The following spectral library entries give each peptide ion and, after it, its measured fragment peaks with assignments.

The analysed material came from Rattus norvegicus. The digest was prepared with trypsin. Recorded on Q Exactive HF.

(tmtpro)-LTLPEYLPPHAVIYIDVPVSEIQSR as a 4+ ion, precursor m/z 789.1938
110.071;3[H immonium] 136.076;19[Y immonium] 169.133;17[int. VP-CO]
175.119;3[y1] 187.108;1[int. VS] 197.128;7[int. VP]
199.108;1[int. PE-CO] 227.103;4[int. PE] 229.118;1[int. ID]
249.160;2[int. YL-CO] 262.151;1[y2] 277.155;2[int. YL]
284.160;2[int. PVS] 304.177;2 332.172;2[int. PPH]
373.184;1[y3-NH3] 390.166;2[int. PEY] 390.210;2[y3]
390.304;1[a1] 392.182;2[int. YID] 403.211;6[int. PPHA]
413.203;2[int. PVSE] 418.299;5[b1] 451.320;1
474.282;1 501.335;1[b2-H2O] 502.277;7[int. PPHAV]
502.767;1 519.346;7[b2] 526.287;1[int. PVSEI]
587.367;1 604.435;2[a3] 614.419;3[b3-H2O]
615.361;7[int. PPHAVI] 631.427;1 632.337;6[y5]
632.430;24[b3] 701.357;1[y6-H2O] 719.369;45[y6]
729.482;1[b4] 749.423;1 750.430;1
778.424;6 812.431;2 818.430;10[y7]
858.525;20[b5] 891.509;3 897.479;4[y8-H2O]
898.465;3[y8-NH3] 905.451;2 909.482;2
915.489;100[y8] 993.595;3[a6] 1004.517;1
1004.579;6 1006.536;25 1014.557;5[y9]
1021.589;19[b6] 1105.602;1 1106.674;1[a7]
1119.621;1 1129.584;6[y10] 1134.673;35[b7]
1231.725;3[b8] 1242.669;1[y11] 1282.682;1
1405.732;1[y12] 1465.838;15[b10] 1508.777;4
1508.879;4[a11] 1536.875;29[b11] 1567.738;1
1607.948;3[a12] 1635.944;35[b12] 1721.032;4[a13]
1749.026;39[b13] 1884.096;3[a14] 1912.090;17[b14]
1983.077;2 2020.084;2[y18] 2025.175;4[b15]
2140.202;40[b16] 2239.268;2[b17]
Certainty: 0.99

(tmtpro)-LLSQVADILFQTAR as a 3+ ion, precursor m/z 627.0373
120.081;9[F immonium] 136.076;2 143.118;2[int. VA-CO]
153.066;1 158.092;3[y1-NH3] 165.102;2[y3-H2O²⁺]
170.092;1 171.113;2[int. VA] 173.092;1[int. TA]
175.119;13[y1] 181.061;1 183.113;3[int. LS-H2O]
187.071;2[int. AD] 198.087;4[int. SQ-H2O] 199.181;2[int. IL-CO]
200.139;1 201.123;5[int. LS] 212.103;1
216.098;6[int. SQ] 227.176;1[int. IL] 229.118;3[int. DI]
229.130;2[y2-NH3] 230.170;1 233.165;2[int. LF-CO]
246.156;5[y2] 261.160;2[int. LF] 270.145;2
276.134;5[int. FQ] 286.140;7[int. VAD] 300.154;4[int. ADI]
305.215;4[whole tag] 309.219;4 330.177;3[y3-NH3]
342.202;2[int. DIL] 347.204;8[y3] 348.257;2
359.171;1[int. FQT-H2O] 377.182;1[int. FQT] 389.218;1[int. LFQ]
390.304;5[a1] 413.240;1[int. ADIL] 414.198;1[int. QVAD]
417.295;1 418.298;45[b1] 451.320;2
457.253;2[y4-H2O] 458.235;4[y4-NH3] 475.262;16[y4]
489.268;1[int. DILF] 503.388;2[a2] 531.383;52[b2]
587.294;1 588.275;1 590.420;2[a3]
600.404;34[b3-H2O] 604.320;1[y5-H2O] 605.303;4[y5-NH3]
617.433;2 618.414;29[b3] 622.331;62[y5]
635.441;9 700.467;3 718.391;3[y6-NH3]
718.479;9[a4] 728.463;33[b4-H2O] 735.415;65[y6]
745.471;2 746.473;100[b4] 782.509;2
800.520;2 817.547;2[a5] 827.529;1[b5-H2O]
828.514;2[b5-NH3] 845.542;22[b5] 848.498;32[y7]
899.553;1[b6-NH3] 916.579;8[b6] 945.518;1[y8-H2O]
946.502;2[y8-NH3] 963.526;49[y8] 1013.592;1[b7-H2O]
1014.581;3[b7-NH3] 1016.551;3[y9-H2O] 1031.606;40[b7]
1034.563;50[y9] 1133.632;11[y10] 1144.692;2[b8]
Certainty: 0.99

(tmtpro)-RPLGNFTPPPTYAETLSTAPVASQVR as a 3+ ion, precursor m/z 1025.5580
136.075;3[Y immonium] 169.133;2 175.119;7[y1]
187.144;2 195.112;3[int. PP] 268.165;3[int. PLG]
296.161;2[int. TPP] 375.202;3 393.213;4[int. TPPP]
459.223;2[int. PPTY] 461.315;6[b1] 489.278;4[y4]
528.280;3 530.261;3[int. PPTYA] 538.265;2
556.276;4[int. PPPTY] 560.314;7[y5] 599.318;2
627.314;5[int. PPPTYA] 659.305;4[int. PPTYAE] 659.382;4[y6]
739.409;6[y7-NH3] 742.341;2 756.361;8
756.436;77[y7] 760.351;2 810.452;2[y8-NH3]
825.489;2[b5-NH3] 827.473;32[y8] 839.393;6
842.516;6[b5] 857.403;4 901.490;2
928.520;35[y9] 961.589;18[a6] 979.530;2
989.585;10[b6] 997.539;4[y10-H2O] 1015.552;77[y10]
1018.614;4 1046.604;35 1056.628;3
1062.637;47[a7] 1072.620;28[b7-H2O] 1090.632;100[b7]
1125.685;12 1128.636;29[y11] 1143.658;28
1159.689;2[a8] 1169.674;17[b8-H2O] 1187.685;25[b8]
1229.685;28[y12] 1256.742;2[a9] 1284.738;18[b9]
1340.716;3[y13-H2O] 1358.727;18[y13] 1381.791;3[b10]
1429.764;15[y14] 1438.813;5 1454.843;7[a11]
1457.766;14 1460.272;4 1464.828;11[b11-H2O]
1482.838;29[b11] 1573.881;2 1592.827;6[y15]
1599.894;3 1601.877;5 1617.907;15[a12]
1627.892;12[b12-H2O] 1645.902;27[b12] 1688.951;3[a13]
1693.874;4[y16] 1698.925;2[b13-H2O] 1716.938;36[b13]
1772.916;3[y17-H2O] 1790.927;12[y17] 1817.990;8[a14]
1827.968;4[b14-H2O] 1845.980;52[b14] 1869.969;7[y18-H2O]
1884.998;2 1887.980;43[y18] 1903.012;9
1911.004;3 1919.037;5[a15] 1929.017;39[b15-H2O]
1947.028;32[b15] 1967.023;6[y19-H2O] 1985.032;32[y19]
2042.102;8[b16-H2O] 2060.109;7[b16] 2129.134;7[b17-H2O]
2147.145;5[b17] 2212.170;6 2230.181;5[b18-H2O]
2897.506;5 2943.519;3 3056.644;3
3074.659;5[precursor]
Certainty: 0.99

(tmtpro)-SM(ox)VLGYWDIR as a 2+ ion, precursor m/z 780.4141
110.071;3 116.071;1 120.081;2
136.076;4[Y immonium] 156.113;2 158.092;3[y1-NH3]
159.092;5[W immonium] 175.119;16[y1] 201.123;1
230.170;5 232.177;1 233.180;3
243.145;1 271.178;6[y2-NH3] 277.224;1
288.203;83[y2] 302.113;1 305.214;5[whole tag]
322.241;2 323.225;3 343.221;2
348.257;1 364.252;4[a1] 386.203;1[y3-NH3]
392.247;6[b1] 403.231;2[y3] 404.283;3
418.299;2 451.320;3 475.284;3[b2-CH4SO]
519.310;2 520.342;8 522.198;1[int. GYWD]
539.282;2[b2] 546.358;2 547.341;2
548.372;1 572.283;3[y4-NH3] 574.352;6[b3-CH4SO]
589.309;1[y4] 610.356;1[a3] 633.353;4
635.282;1 638.351;4[b3] 687.436;8[b4-CH4SO]
726.402;1 735.350;1[y5-NH3] 744.458;7[b5-CH4SO]
747.960;1 751.435;3[b4] 752.373;1[y5]
752.427;3 772.901;3 773.437;1
808.456;4[b5] 809.395;5[y6] 863.404;12
879.526;2 907.521;7[b6-CH4SO] 922.479;5[y7]
943.523;1[a6] 971.519;3[b6] 1004.520;1[y8-NH3]
1019.534;2 1021.547;5[y8] 1047.523;1
1048.485;2 1051.500;3 1078.568;10
1104.585;5[y9-CH4SO] 1164.590;1 1191.616;5
1208.628;23[b8-CH4SO] 1263.649;4 1266.660;4
1272.625;5[b8] 1293.656;1 1297.658;1
1317.662;6 1321.677;11 1334.682;71
1338.696;97 1362.677;2 1366.692;10
1384.666;4 1387.673;2 1398.675;8
1402.690;11 1425.746;4 1453.780;4
1459.709;2 1477.812;2 1485.799;3
1495.821;100 1541.808;1 1559.823;20[precursor]
1670.806;1
Certainty: 0.99

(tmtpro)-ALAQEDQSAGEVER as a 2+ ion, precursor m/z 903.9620
112.087;1[R-NH3 immonium] 138.055;7 168.065;2
175.119;11[y1] 186.076;1 204.087;3
229.118;1 230.170;5 232.177;2
233.180;4 269.124;1 287.135;2[y2-NH3]
305.214;5[whole tag] 323.225;4 345.207;2
348.257;5[a1] 376.252;18[b1] 388.287;1
403.230;5[y3] 433.273;1 451.320;7
454.192;2 461.340;2[a2] 472.202;1
489.336;11[b2] 532.339;1 560.373;8[b3]
589.294;3[y5] 623.369;2 642.354;1
660.331;3[y6] 660.431;1[a4] 661.382;3
688.431;6[b4] 710.400;4 747.362;3[y7]
807.453;9 817.475;5[b5] 857.408;1[y8-H2O]
858.397;7[y8-NH3] 875.421;33[y8] 886.495;3
932.500;13[b6] 988.625;1 990.447;8[y9]
992.637;1 1060.561;2[b7] 1101.476;1[y10-H2O]
1119.493;5[y10] 1129.578;2[b8-H2O] 1147.587;4[b8]
1147.761;8 1218.626;2[b9] 1229.533;2[y11-H2O]
1231.518;1 1247.550;9[y11] 1276.795;1
1318.588;15[y12] 1320.576;1 1404.681;1[b11]
1405.699;2 1431.671;14[y13] 1433.662;1
1472.657;1 1502.694;1 1503.714;4
1559.719;1 1575.747;4 1578.752;3
1629.758;10 1632.777;7 1634.772;4
1646.780;64 1647.977;12 1650.793;100
1674.758;1 1675.779;2 1676.782;6
1789.898;9
Certainty: 0.99